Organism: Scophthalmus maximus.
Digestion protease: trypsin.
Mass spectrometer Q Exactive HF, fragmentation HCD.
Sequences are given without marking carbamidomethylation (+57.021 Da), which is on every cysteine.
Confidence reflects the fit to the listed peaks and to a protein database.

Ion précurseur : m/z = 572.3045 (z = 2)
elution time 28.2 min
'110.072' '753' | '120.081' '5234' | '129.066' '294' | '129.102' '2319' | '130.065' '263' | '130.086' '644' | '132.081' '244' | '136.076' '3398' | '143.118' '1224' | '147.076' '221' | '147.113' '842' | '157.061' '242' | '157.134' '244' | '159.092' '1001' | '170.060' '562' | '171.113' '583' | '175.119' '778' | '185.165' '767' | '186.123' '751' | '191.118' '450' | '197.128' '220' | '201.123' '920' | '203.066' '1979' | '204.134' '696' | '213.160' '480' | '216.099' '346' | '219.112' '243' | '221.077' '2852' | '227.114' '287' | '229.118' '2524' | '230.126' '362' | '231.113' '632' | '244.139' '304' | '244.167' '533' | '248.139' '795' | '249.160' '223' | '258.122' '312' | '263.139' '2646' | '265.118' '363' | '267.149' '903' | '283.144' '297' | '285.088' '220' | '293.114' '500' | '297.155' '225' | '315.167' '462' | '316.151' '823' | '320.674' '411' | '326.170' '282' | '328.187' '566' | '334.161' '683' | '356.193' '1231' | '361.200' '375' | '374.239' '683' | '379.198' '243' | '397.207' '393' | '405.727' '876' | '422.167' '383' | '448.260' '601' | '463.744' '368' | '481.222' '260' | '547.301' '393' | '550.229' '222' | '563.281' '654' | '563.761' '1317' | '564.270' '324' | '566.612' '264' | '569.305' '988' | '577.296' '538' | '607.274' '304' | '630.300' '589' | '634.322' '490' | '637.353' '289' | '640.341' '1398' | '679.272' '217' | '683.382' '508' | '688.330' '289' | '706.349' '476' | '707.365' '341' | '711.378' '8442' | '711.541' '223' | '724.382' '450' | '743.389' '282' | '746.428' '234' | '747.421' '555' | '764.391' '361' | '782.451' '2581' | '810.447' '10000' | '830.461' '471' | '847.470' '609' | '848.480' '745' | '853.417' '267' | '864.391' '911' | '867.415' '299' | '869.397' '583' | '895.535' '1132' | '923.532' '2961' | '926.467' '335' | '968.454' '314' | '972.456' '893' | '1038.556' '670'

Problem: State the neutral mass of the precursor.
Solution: Neutral mass = 2 × (m/z − 1.00728) = 1142.594 Da.

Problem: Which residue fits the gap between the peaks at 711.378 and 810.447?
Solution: A residue mass of 99.068, that of valine (V), matches the observed gap of 99.069.

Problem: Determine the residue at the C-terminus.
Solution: That is serine (S).

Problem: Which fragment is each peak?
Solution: 203.066 -> y2-H2O; 221.077 -> y2; 227.114 -> b2-NH3; 244.139 -> b2; 316.151 -> y3-H2O; 320.674 -> b6++; 326.170 -> int. PLD; 328.187 -> int. VLD; 334.161 -> y3; 356.193 -> b7++; 397.207 -> int. PLDA; 405.727 -> b8++; 569.305 -> b5; 640.341 -> b6; 683.382 -> a7; 711.378 -> b7; 782.451 -> a8; 810.447 -> b8; 895.535 -> a9; 923.532 -> b9; 1038.556 -> b10

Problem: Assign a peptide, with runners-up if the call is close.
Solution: SRPLDAAVLDS - very strong